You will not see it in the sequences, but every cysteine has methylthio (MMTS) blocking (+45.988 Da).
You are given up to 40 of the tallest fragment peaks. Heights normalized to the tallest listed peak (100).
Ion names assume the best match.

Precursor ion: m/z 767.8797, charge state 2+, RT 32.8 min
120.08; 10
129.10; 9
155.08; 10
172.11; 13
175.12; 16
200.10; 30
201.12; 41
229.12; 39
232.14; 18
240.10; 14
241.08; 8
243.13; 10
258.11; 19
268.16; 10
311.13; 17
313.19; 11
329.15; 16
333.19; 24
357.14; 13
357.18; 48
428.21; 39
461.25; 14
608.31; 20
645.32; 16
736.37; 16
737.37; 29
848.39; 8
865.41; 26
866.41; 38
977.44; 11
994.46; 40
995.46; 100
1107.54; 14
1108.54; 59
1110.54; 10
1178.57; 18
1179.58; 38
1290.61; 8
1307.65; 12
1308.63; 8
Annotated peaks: immonium F (120.08), internal-QA-CO (172.11), y1 (175.12), internal-QA (200.10), a2 (201.12), b2 (229.12), y2 (232.14), internal-EQ-H2O (240.10), internal-IE (243.13), internal-EQ (258.11), internal-EQA-H2O (311.13), internal-QAI (313.19), internal-EQA (329.15), y3 (333.19), b3 (357.18), b4 (428.21), y4 (461.25), y5 (608.31), y6 (736.37), y7-NH3 (848.39), y7 (865.41), y8 (994.46), y9 (1107.54), y10 (1178.57)
Top candidate: VEQAIEEQFQTGR (0.99)
Theoretical neutral mass: 1533.7423 Da
Matched intensity: 58%
Bonds covered: 11 of 12
Observed mass: 1533.745 Da
Order taken from the database: V1-E2

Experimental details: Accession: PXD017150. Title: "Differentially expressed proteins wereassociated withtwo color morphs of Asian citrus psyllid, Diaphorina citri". Source organism: Diaphorina citri. The protein sample was treated with trypsin for digestion. For these measurements the instrument was Q Exactive.